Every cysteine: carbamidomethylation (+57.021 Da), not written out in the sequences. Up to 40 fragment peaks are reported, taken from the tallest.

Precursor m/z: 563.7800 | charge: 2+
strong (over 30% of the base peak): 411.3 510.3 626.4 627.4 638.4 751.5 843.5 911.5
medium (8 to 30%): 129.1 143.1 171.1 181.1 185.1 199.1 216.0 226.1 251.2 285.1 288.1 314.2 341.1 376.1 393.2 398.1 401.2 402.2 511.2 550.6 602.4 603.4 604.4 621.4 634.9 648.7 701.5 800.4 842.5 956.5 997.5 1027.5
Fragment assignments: y1 (185.1) | b2-NH3 (199.1) | b2 (216.0) | y2 (314.2) | b3 (376.1) | y3-H2O (393.2) | y3 (411.3) | y4 (510.3) | y4 isotope (511.2) | y5 (638.4) | y6 (751.5) | y7 (911.5)
What it could be: {"SQCLQVPER(+10.01)": "99%"}
PTMs: a heavy SILAC label on R9
Chemical formula: C39[13C]6H77N11[15N]4O16S
Calculated monoisotopic mass: 1125.5476 Da
Precursor error: -1.9 ppm
Explained intensity: 45%
Bond coverage: 7 of 8
Protein: Programmed cell death protein 2-like (PDCD2L, Q9BRP1)
Neutral mass: 1125.545 Da
Order taken from the database: S1-Q2

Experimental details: The biological source of the sample is Homo sapiens. Conditions of this sample: strain: HEK293 Flp-In T-REx; material: whole cell lysate; medium: SILAC DMEM high glucose with 10% dialyzed FBS; time: 72 h after siRNA transfection; silac mix: TRABD siRNA versus non-targeting siRNA. Enzyme used for proteolysis: trypsin. Instrument used: Orbitrap Ascend. Fragmentation used: HCD. Fragment masses are of low resolution, good to about 0.5 m/z.